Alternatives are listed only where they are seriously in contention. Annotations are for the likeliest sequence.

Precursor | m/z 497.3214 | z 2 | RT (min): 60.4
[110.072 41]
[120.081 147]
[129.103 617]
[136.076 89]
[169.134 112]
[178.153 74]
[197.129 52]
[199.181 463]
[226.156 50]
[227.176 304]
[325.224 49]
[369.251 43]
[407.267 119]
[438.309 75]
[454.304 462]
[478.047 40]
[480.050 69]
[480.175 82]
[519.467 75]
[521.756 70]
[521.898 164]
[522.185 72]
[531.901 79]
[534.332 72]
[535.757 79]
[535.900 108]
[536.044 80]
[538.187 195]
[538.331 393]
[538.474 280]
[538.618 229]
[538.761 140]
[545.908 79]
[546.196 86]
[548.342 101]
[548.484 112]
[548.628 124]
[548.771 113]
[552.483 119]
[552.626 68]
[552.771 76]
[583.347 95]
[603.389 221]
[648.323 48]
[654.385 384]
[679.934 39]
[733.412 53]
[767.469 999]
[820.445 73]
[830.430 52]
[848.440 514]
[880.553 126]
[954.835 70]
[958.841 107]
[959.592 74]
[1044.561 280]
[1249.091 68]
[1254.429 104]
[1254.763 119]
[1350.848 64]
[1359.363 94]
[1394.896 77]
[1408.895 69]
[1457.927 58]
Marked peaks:
y7: 767.469
y1-H2O: 129.103
a2: 199.181
y4: 454.304
y6: 654.385
b2: 227.176
y8: 880.553
y5: 583.347
Likeliest peptide: LLLAEPPLK, 99%
Formula: C48H84N10O12 | Bonds covered: 5 of 8 | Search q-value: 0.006 | Protein: Trimeric intracellular cation channel type B (TMEM38B, Q9NVV0) | Location: 67-75 | Observed mass: 992.628 Da | Residues the ladder does not order: P6-K9

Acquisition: The sample originates from Homo sapiens. Sample conditions: strain: ECN90 beta-cell line; material: pancreatic beta cells; treatment: interferon-alpha; fraction: even HPLC fractions pool. Note that the peptides were measured with no protease digestion. The peptides were measured on Q Exactive HF.